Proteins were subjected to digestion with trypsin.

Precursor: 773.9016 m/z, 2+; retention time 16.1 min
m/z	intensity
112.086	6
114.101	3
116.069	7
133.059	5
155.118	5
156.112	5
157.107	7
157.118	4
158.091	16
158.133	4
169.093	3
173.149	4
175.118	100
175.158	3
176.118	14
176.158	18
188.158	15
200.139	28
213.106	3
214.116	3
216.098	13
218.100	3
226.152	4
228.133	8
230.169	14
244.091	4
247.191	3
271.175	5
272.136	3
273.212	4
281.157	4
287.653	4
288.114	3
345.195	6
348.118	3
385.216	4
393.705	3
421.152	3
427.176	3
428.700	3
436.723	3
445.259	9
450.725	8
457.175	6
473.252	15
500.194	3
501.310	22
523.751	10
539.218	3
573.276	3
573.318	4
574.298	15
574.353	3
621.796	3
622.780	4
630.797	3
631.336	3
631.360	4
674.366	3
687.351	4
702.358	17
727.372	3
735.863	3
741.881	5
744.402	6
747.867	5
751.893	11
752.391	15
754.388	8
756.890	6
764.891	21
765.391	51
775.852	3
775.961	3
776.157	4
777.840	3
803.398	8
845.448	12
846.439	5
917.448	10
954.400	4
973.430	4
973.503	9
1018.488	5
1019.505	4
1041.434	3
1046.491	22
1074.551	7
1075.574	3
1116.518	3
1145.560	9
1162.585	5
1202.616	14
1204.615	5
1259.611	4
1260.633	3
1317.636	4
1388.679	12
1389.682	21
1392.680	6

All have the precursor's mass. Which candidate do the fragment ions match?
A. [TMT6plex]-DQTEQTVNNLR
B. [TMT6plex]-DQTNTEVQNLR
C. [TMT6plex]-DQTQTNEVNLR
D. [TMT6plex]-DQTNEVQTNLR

C, namely [TMT6plex]-DQTQTNEVNLR.

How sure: 0.99
Annotation: immonium R-NH3 (112.086), y1-H2O (157.107), y1-NH3 (158.091), y1 (175.118), internal NL-CO (200.139), internal VN (214.116), internal TN (216.098), internal NL (228.133), intact tag (230.169), internal NE (244.091), y2-NH3 (271.175), b1 (345.195), y3-NH3 (385.216), a2 (445.259), b2 (473.252), y4 (501.310), b3 (574.298), a4 (674.366), b4 (702.358), y6-NH3 (727.372), y6 (744.402), precursor-H2O^2 (764.891), precursor-NH3^2 (765.391), b5 (803.398), y7 (845.448), b6 (917.448), y8 (973.503), b7 (1046.491), y9 (1074.551), b8 (1145.560), y10 (1202.616), b9 (1259.611)